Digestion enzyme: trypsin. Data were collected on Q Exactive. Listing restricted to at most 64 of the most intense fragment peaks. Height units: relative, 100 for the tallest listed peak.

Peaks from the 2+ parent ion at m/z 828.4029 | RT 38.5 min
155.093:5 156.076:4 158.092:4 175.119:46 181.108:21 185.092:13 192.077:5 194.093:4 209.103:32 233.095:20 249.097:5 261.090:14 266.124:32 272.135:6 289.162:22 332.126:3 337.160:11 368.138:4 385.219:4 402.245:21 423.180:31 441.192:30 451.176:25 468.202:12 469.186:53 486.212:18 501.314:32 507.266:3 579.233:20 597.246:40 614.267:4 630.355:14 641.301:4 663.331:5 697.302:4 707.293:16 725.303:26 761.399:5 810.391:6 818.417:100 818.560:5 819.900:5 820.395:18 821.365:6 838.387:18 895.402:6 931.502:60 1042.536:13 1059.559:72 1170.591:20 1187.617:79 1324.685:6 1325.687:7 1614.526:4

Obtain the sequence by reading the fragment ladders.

The precursor ion at m/z 828.4029 carries charge 2+, so its neutral mass is 1654.791 Da.

The y-ion series, read from the C-terminus, with a start of 19.018 (water plus a proton):
y1 175.119: +156.101 = R
y2 289.162: +114.043 = N
y3 402.245: +113.083 = L/I
y4 501.314: +99.069 = V
y5 630.355: +129.041 = E
y6 761.399: +131.044 = M
y7 818.417: +57.018 = G
y8 931.502: +113.085 = L/I
y9 1059.559: +128.057 = Q
y10 1187.617: +128.058 = Q
y11 1324.685: +137.068 = H
Difference between MH+ and the last y ion: 331.11 = an unresolved gap

b series, reading in from the N-terminus, initial value a proton (1.007):
b2 261.090: +260.083 = a mass that would fit E + M
b3 332.126: +71.036 = A
b4 469.186: +137.060 = H
b5 597.246: +128.060 = Q
b6 725.303: +128.057 = Q
b7 838.387: +113.084 = L/I
b8 895.402: +57.015 = G

What the steps support is <260.083>AHQQLGMEVLNR; they leave the rest open. L is written for L/I.

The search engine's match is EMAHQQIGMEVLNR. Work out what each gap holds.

Gap 260.083 -> EM (260.083)
The whole peptide comes to 1654.792 Da, against 1654.791 measured.

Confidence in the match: firm
Annotated peaks: 158.092 y1-NH3; 175.119 y1; 181.108 AH-CO internal; 209.103 AH internal; 233.095 a2; 261.090 b2; 266.124 HQ internal; 272.135 y2-NH3; 289.162 y2; 332.126 b3; 337.160 AHQ internal; 385.219 y3-NH3; 402.245 y3; 441.192 a4; 451.176 b4-H2O; 468.202 MAHQ internal; 469.186 b4; 501.314 y4; 507.266 HQQI internal; 579.233 b5-H2O; 597.246 b5; 630.355 y5; 707.293 b6-H2O; 725.303 b6; 761.399 y6; 810.391 a7; 818.417 y7; 821.365 b7-NH3; 838.387 b7; 895.402 b8; 931.502 y8; 1042.536 y9-NH3; 1059.559 y9; 1170.591 y10-NH3; 1187.617 y10; 1324.685 y11; 1325.687 y11 iso1